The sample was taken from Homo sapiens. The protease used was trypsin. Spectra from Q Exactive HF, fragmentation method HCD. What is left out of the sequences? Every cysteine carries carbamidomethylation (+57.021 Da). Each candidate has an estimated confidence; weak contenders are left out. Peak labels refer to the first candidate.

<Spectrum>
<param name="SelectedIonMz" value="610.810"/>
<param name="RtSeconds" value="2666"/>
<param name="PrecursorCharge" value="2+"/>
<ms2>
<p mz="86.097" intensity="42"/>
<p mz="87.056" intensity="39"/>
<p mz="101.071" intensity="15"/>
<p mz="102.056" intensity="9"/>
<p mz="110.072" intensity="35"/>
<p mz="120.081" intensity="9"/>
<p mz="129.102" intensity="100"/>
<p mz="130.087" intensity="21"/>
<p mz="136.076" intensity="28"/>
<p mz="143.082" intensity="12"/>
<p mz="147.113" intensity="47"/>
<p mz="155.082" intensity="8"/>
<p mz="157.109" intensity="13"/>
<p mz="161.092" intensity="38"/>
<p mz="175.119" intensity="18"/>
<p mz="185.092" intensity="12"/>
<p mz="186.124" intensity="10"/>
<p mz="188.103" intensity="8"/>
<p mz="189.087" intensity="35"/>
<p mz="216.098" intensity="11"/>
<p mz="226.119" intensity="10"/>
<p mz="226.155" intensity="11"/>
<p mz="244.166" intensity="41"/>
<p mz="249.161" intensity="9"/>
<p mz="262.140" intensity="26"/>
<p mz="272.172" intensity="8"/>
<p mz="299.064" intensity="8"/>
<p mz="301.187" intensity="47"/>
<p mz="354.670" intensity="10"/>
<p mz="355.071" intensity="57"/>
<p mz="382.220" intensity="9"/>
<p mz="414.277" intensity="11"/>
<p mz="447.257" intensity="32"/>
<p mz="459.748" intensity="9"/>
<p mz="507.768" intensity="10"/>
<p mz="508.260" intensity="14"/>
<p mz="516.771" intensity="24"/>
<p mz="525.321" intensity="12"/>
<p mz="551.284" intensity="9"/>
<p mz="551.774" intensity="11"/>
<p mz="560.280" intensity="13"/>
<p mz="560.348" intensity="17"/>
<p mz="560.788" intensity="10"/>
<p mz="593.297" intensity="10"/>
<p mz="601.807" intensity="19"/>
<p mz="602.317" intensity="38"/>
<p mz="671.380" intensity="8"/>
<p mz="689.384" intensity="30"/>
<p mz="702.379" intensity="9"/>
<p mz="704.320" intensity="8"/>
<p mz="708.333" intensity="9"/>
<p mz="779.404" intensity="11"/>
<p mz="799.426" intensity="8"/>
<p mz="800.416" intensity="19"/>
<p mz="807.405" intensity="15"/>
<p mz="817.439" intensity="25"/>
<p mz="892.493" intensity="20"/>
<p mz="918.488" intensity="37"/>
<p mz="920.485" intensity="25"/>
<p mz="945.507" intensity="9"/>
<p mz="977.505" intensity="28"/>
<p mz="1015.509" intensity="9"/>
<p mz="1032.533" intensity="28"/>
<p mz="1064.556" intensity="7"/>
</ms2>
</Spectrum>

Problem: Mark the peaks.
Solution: 86.097 Imm-L/I | 87.056 Imm-N | 101.071 Imm-Q | 102.056 Imm-E | 129.102 y1-H2O | 130.087 y1-NH3 | 147.113 y1 | 161.092 a2 | 186.124 internal GK | 188.103 internal NT-CO | 189.087 b2 | 216.098 internal NT | 262.140 y2 | 447.257 y4 | 459.748 y8++ | 507.768 y9-H2O++ | 508.260 y9-NH3++ | 516.771 y9++ | 551.284 y10-H2O++ | 551.774 y10-NH3++ | 601.807 parent-H2O++ | 689.384 y6 | 799.426 y7-H2O | 800.416 y7-NH3 | 817.439 y7 | 918.488 y8 | 1015.509 y9-NH3 | 1032.533 y9

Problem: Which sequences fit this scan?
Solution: TSNTQELGKDK 99%

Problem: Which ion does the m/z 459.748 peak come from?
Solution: At m/z 459.748: y8++, corresponding to the last 8 residues (TQELGKDK), charge 2+.